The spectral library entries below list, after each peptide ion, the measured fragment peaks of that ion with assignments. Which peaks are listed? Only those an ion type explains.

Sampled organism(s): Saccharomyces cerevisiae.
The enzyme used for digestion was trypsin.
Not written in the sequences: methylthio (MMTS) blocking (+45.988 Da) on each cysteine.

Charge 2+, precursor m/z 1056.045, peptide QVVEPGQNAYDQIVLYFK
[101.0713] 24 [a1]
[102.0554] 20 [immonium E]
[120.0812] 33 [immonium F]
[129.1026] 31 [y1-18]
[130.0868] 10 [y1-17]
[136.0763] 28 [immonium Y]
[147.1133] 28 [y1]
[186.0883] 7 [int. GQ]
[199.1091] 8 [int. EP-28]
[200.1403] 99 [a2]
[210.1247] 31 [b2-18]
[211.1064] 8 [b2-17]
[227.1038] 22 [int. EP]
[228.1352] 100 [b2]
[283.1418] 35 [int. PGQ]
[294.1828] 49 [y2]
[309.1935] 28 [b3-18]
[310.1757] 33 [b3-17]
[326.1720] 12 [int. VEP]
[327.2053] 48 [b3]
[341.2200] 10 [int. QIV]
[357.1815] 13 [int. DQI]
[397.1855] 16 [int. PGQN]
[438.2363] 39 [b4-18]
[456.2475] 37 [b4]
[457.2478] 53 [y3]
[468.2215] 17 [int. PGQNA]
[570.3324] 37 [y4]
[631.2886] 11 [int. PGQNAY]
[669.3988] 25 [y5]
[782.4930] 9 [y6]
[828.4264] 19 [y14^2]
[910.5471] 14 [y7]
[1025.5784] 19 [y8]
[1047.5481] 18 [parent-17^2]
[1086.5281] 27 [b10]
[1087.5277] 30 [b10 isotope]
[1188.6343] 18 [y9]
[1259.6766] 12 [y10]
[1373.7186] 14 [y11]
Certainty: secure